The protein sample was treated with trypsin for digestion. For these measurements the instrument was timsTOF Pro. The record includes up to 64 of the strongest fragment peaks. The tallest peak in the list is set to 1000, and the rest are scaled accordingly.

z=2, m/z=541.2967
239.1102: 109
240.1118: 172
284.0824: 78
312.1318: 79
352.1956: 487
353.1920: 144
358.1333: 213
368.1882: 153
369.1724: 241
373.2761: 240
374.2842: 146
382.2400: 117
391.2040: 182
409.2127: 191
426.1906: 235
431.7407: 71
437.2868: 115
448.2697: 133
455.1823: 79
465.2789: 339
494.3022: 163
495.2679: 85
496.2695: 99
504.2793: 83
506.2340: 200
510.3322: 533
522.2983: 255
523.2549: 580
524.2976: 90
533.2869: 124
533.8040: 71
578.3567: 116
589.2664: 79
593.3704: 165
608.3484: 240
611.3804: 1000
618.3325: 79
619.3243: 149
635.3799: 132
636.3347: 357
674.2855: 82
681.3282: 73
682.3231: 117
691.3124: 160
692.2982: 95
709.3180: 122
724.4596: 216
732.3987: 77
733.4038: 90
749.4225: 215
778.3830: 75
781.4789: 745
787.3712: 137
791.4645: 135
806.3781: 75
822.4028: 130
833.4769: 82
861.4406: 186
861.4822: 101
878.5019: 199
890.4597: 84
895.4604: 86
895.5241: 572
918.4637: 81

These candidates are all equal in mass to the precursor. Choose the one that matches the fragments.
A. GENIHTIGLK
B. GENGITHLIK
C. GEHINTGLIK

B
b and y ion matches: 4 for A, 10 for B and 5 for C.

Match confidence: confident, 99%
Peak assignments:
- 373.2761: y3
- 510.3322: y4
- 611.3804: y5
- 724.4596: y6
- 781.4789: y7
- 895.5241: y8
- 448.2697: y8++
- 358.1333: b4
- 709.3180: b7
- 822.4028: b8
- 593.3704: y5-H2O
- 382.2400: y7-H2O++
- 878.5019: y8-NH3
- 504.2793: y9-NH3++
- 284.0824: b3-NH3
- 691.3124: b7-H2O
- 692.2982: b7-NH3
- 918.4637: b9-NH3
- 239.1102: TH internal
- 352.1956: ITH internal
- 409.2127: GITH internal
- 465.2789: ITHL internal